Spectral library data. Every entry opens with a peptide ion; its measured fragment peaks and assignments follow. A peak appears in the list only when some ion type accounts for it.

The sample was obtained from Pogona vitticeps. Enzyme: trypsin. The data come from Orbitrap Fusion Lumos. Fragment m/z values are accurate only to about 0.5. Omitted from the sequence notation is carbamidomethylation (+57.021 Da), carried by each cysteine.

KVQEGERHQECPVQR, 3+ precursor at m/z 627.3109
175.1 23 y1
228.3 30 b2
499.4 33 y4
527.4 23 y8++
546.7 30 b9++
605.5 55 y9++
611.4 42 b10++
659.4 42 y5
691.5 29 b11++
698.6 213 y11++
763.1 256 y12++
788.4 25 y6
789.6 57 b13++
818.2 200 y13-H2O++ or y13-NH3++
827.1 999 y13++
876.6 639 y14++
916.5 29 y7
1053.5 34 y8
Confidence in the match: very high